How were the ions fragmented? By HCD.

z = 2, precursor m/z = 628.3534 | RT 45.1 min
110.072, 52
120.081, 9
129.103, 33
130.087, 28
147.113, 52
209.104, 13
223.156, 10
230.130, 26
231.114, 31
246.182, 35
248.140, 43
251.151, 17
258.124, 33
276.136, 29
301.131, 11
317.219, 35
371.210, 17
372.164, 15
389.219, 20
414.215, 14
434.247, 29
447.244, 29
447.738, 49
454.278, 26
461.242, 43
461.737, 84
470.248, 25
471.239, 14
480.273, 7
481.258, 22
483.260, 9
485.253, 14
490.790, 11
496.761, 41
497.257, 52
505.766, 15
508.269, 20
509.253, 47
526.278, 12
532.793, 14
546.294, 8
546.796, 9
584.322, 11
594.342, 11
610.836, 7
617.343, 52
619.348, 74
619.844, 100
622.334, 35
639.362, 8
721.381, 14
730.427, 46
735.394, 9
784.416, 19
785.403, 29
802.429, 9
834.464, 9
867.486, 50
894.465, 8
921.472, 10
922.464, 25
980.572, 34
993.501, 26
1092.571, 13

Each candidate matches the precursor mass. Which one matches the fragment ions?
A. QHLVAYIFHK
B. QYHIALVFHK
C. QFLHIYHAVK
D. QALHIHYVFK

Chosen: C (QFLHIYHAVK). How many b and y ions match? 1 for A, 1 for B, 17 for C and 1 for D.

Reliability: 0.99
Matched peaks: 147.113 y1, 246.182 y2, 317.219 y3, 454.278 y4, 617.343 y5, 730.427 y6, 867.486 y7, 434.247 y7^2+, 980.572 y8, 490.790 y8^2+, 276.136 b2, 389.219 b3, 526.278 b4, 639.362 b5, 802.429 b6, 470.248 b7^2+, 505.766 b8^2+, 129.103 y1-18, 130.087 y1-17, 258.124 b2-18, 371.210 b3-18, 508.269 b4-18, 509.253 b4-17, 622.334 b5-17, 784.416 b6-18, 785.403 b6-17, 921.472 b7-18, 922.464 b7-17, 461.242 b7-18^2+, 461.737 b7-17^2+, 993.501 b8-17, 496.761 b8-18^2+, 497.257 b8-17^2+, 1092.571 b9-17, 546.294 b9-18^2+, 248.140 a2, 619.348 prec-18^2+, 619.844 prec-17^2+, 209.104 int(HA), 223.156 int(LH-28), 251.151 int(LH), 301.131 int(YH), 414.215 int(HIY), 471.239 int(YHAV), 485.253 int(IYHA), 110.072 immonium H, 120.081 immonium F, 546.796 b9-18^2+ iso1